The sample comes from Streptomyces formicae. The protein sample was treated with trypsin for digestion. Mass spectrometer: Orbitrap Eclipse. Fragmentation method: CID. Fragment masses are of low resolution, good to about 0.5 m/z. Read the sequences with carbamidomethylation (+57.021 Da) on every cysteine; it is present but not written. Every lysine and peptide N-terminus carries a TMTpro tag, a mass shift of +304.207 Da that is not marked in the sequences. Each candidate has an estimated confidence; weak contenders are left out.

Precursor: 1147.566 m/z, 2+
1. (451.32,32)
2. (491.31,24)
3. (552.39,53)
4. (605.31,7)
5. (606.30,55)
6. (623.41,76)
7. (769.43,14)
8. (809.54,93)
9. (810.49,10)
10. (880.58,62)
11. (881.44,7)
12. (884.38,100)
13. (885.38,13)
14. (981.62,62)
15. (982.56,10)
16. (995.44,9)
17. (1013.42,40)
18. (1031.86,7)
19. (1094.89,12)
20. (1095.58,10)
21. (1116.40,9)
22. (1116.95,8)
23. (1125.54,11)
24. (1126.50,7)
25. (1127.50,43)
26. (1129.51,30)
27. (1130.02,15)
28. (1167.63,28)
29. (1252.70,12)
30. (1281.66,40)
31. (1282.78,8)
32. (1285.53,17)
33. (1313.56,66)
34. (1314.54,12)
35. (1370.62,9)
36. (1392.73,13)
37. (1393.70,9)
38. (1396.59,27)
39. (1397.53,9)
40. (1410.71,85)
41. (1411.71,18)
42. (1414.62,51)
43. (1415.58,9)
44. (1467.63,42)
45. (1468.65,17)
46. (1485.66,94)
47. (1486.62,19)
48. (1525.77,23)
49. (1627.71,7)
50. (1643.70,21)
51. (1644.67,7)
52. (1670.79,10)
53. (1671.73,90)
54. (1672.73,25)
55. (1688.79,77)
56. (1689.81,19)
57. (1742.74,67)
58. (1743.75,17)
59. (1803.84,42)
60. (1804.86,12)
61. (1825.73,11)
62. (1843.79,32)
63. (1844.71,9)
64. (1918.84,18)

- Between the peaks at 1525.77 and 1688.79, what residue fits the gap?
  The step is 163.02; tyrosine (Y) has residue mass 163.06 and matches it.

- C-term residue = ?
  It is lysine (K).

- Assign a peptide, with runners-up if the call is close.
  ADDYDENWTAWATK - confident

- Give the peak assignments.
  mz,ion
451.32,y(1)+
552.39,y(2)+
623.41,y(3)+
809.54,y(4)+
880.58,y(5)+
981.62,y(6)+
1167.63,y(7)+
1281.66,y(8)+
1410.71,y(9)+
1525.77,y(10)+
1688.79,y(11)+
1803.84,y(12)+
1918.84,y(13)+
491.31,b(2)+
606.30,b(3)+
769.43,b(4)+
884.38,b(5)+
1013.42,b(6)+
1127.50,b(7)+
1313.56,b(8)+
1414.62,b(9)+
1485.66,b(10)+
1671.73,b(11)+
1742.74,b(12)+
1843.79,b(13)+
605.31,y(3)-H2O+
1392.73,y(9)-H2O+
1670.79,y(11)-H2O+
995.44,b(6)-H2O+
1396.59,b(9)-H2O+
1467.63,b(10)-H2O+
1825.73,b(13)-H2O+
1285.53,a(8)+
1643.70,a(11)+
810.49,y(4)+ 13C
881.44,y(5)+ 13C
885.38,b(5)+ 13C
982.56,y(6)+ 13C
1282.78,y(8)+ 13C
1314.54,b(8)+ 13C
1397.53,b(9)-H2O+ 13C
1411.71,y(9)+ 13C
1415.58,b(9)+ 13C
1486.62,b(10)+ 13C
1672.73,b(11)+ 13C
1689.81,y(11)+ 13C
1743.75,b(12)+ 13C
1804.86,y(12)+ 13C
1844.71,b(13)+ 13C

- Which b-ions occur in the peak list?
  b2, b3, b4, b5, b6, b7, b8, b9, b10, b11, b12 and b13.

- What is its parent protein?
  Secreted protein (KY5_2425, A0A291Q7H0), residues 99 to 112.

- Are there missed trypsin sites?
  No missed cleavages.

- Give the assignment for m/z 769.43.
  Peak at m/z 769.43, assigned b(4)+: the first 4 residues (ADDY), charge 1+.